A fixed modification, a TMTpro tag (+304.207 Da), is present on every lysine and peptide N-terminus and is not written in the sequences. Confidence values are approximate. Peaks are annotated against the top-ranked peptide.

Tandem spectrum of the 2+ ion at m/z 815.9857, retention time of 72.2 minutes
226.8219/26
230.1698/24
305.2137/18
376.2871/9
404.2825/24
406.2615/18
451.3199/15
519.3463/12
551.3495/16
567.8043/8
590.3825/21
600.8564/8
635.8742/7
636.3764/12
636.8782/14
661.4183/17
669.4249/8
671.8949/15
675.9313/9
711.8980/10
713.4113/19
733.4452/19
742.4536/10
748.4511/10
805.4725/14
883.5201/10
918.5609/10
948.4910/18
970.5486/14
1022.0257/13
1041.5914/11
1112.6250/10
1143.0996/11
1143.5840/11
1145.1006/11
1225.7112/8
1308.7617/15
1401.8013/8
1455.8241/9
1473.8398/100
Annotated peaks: y3 = 713.4113, y5 = 883.5201, y6 = 970.5486, y7 = 1041.5914, y8 = 1112.6250, y9 = 1225.7112, b1 = 406.2615, b2 = 519.3463, b3 = 590.3825, b4 = 661.4183, b5 = 748.4511, b6 = 805.4725, b7 = 918.5609, b8++ = 675.9313, b9++ = 733.4452, tag ion = 305.2137
Likeliest peptide: TLAASGIKDF, 0.99
Mass error: -1.1 ppm
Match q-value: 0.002
Measured neutral mass: 1629.957 Da
Order not shown by the fragments: none

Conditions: Cleaved with trypsin. Tandem mass spectra were obtained on Orbitrap Fusion Lumos.